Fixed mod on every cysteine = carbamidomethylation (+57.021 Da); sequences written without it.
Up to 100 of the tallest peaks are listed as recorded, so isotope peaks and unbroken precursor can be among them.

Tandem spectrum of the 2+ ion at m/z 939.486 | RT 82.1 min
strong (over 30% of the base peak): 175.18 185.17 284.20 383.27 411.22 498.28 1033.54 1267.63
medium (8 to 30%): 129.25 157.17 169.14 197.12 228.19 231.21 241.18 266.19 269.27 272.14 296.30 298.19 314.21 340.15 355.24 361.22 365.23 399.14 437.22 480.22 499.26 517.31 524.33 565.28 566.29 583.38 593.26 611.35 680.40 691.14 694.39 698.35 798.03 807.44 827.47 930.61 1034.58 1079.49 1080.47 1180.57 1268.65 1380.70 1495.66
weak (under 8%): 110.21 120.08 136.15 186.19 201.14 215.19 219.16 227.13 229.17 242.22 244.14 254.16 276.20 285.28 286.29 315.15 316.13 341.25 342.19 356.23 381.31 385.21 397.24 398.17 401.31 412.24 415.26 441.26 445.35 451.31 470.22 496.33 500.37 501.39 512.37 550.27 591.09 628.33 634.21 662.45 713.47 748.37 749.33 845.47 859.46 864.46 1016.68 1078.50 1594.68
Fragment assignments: 175.18 y1; 437.22 y3; 565.28 y4; 694.39 y5; 807.44 y6; 1033.54 y8; 517.31 y8++; 1180.57 y9; 1267.63 y10; 1380.70 y11; 691.14 y11++; 1495.66 y12; 748.37 y12++; 1594.68 y13; 798.03 y13++; 185.17 b2; 284.20 b3; 383.27 b4; 498.28 b5; 611.35 b6; 698.35 b7; 845.47 b8; 272.14 y2-H2O; 266.19 b3-H2O; 365.23 b4-H2O; 480.22 b5-H2O; 593.26 b6-H2O; 680.40 b7-H2O; 827.47 b8-H2O; 355.24 a4; 470.22 a5; 583.38 a6; 157.17 a2 or y1-H2O; 930.61 prec-H2O++; 120.08 immonium F; 499.26 b5 isotope; 566.29 y4 isotope; 1034.58 y8 isotope; 1268.65 y10 isotope
Match: SPVVDISFPEIEKFDR
Probability correct: 99%
Mods: none | Monoisotopic mass: 1876.9571 Da | Matched intensity: 63% | Backbone bonds with an ion: 12 of 15 | Observed mass: 1876.957 Da | Residues whose order the peaks leave open: S1-P2, P9-E10, F14-D15

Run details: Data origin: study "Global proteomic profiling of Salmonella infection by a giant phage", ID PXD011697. The sample comes from Salmonella phage SPN3US. Recorded for this sample: material: cells; medium: M9CA medium with glucose. Protease for the digest: trypsin. Instrument = Orbitrap Fusion Lumos. Fragment masses are of low resolution, good to about 0.5 m/z.